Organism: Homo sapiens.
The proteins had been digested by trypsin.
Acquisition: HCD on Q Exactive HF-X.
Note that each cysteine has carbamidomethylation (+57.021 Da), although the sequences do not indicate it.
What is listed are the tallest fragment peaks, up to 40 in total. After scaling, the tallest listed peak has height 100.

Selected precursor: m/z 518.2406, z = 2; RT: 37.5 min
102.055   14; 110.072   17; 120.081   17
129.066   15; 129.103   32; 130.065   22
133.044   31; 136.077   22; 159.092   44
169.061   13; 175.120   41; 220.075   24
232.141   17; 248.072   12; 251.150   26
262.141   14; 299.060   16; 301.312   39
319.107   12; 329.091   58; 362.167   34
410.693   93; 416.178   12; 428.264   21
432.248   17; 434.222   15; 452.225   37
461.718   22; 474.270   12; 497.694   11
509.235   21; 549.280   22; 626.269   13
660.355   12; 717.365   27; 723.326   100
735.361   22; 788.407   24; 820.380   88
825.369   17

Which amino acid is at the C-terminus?
Arginine, written R.

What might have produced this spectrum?
1. CSAGWLADR 0.99

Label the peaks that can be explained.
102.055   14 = unknown; 110.072   17 = unknown; 120.081   17 = unknown
129.066   15 = unknown; 129.103   32 = unknown; 130.065   22 = unknown
133.044   31 = a1; 136.077   22 = unknown; 159.092   44 = Imm-W
169.061   13 = unknown; 175.120   41 = y1; 220.075   24 = a2
232.141   17 = unknown; 248.072   12 = b2; 251.150   26 = unknown
262.141   14 = unknown; 299.060   16 = unknown; 301.312   39 = unknown
319.107   12 = b3; 329.091   58 = unknown; 362.167   34 = unknown
410.693   93 = unknown; 416.178   12 = unknown; 428.264   21 = unknown
432.248   17 = unknown; 434.222   15 = unknown; 452.225   37 = unknown
461.718   22 = unknown; 474.270   12 = y4; 497.694   11 = unknown
509.235   21 = prec-H2O^2; 549.280   22 = unknown; 626.269   13 = unknown
660.355   12 = y5; 717.365   27 = y6; 723.326   100 = unknown
735.361   22 = unknown; 788.407   24 = y7; 820.380   88 = unknown
825.369   17 = unknown

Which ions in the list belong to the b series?
b2 and b3.

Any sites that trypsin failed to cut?
It has none.

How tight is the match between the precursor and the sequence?
+6.1 ppm, based on a calculated m/z of 518.2375.

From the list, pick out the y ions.
y1, y4, y5, y6 and y7.